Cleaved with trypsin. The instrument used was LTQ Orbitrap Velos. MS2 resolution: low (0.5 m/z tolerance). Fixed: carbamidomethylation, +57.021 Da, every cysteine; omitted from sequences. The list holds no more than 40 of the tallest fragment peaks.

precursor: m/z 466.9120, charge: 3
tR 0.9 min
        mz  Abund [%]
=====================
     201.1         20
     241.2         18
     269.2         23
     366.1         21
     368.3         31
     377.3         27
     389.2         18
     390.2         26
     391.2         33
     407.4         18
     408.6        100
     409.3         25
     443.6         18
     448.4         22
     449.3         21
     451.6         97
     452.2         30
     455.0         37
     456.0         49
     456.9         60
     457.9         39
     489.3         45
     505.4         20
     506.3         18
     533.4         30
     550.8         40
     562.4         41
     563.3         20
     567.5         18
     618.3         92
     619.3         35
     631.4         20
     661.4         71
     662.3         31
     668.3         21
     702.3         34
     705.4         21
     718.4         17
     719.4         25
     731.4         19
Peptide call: [+26.0157]-EKPTWLEVDAGK, likely
Marked peaks: y4 at 390.2, y5 at 489.3, y6 at 618.3, y7 at 731.4, y7++ at 366.1, b5 at 668.3, b6++ at 391.2, b7++ at 456.0, b8++ at 505.4, y6 iso1 at 619.3